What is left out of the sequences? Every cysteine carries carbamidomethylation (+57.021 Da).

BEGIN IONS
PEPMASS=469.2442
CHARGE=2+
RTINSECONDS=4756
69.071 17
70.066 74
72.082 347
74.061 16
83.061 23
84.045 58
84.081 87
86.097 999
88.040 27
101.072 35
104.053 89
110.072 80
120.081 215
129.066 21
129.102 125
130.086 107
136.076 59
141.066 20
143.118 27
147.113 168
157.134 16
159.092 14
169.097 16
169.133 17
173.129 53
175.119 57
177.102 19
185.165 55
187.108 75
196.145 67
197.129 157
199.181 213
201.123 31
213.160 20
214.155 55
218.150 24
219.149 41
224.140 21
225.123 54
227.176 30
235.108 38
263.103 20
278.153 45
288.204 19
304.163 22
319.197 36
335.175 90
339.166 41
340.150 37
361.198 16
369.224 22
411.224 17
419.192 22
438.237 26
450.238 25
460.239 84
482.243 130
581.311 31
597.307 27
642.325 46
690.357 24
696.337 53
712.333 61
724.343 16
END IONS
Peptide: QLDVFGMK (0.99)
Molecular formula: C42H68N10O12S
Calculated mass: 936.4739 Da
Matched intensity: 66%
Taxon: Dicentrarchus labrax
Residues the ladder does not order: Q1-L2
Annotation: [(86.10, "imm. L/I"), (72.08, "imm. V"), (120.08, "imm. F"), (147.11, "y1"), (482.24, "y4"), (129.10, "y1-H2O"), (130.09, "y1-NH3"), (335.18, "y3"), (104.05, "imm. M"), (84.08, "imm. K-NH3"), (460.24, "precursor-H2O++"), (84.05, "imm. Q-NH3"), (214.16, "a2"), (225.12, "b2-NH3"), (696.34, "y6"), (642.33, "b6-H2O"), (278.15, "y2"), (339.17, "b3-H2O"), (340.15, "b3-NH3"), (101.07, "a1"), (581.31, "y5"), (88.04, "imm. D"), (438.24, "b4-H2O"), (419.19, "int. DVFG"), (304.16, "int. VFG"), (224.14, "b2-H2O")]

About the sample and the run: The sample was prepared from Dicentrarchus labrax. Sample details: material: liver; time: 85 days of feeding. Cleavage enzyme: trypsin. Note that the instrument was Q Exactive.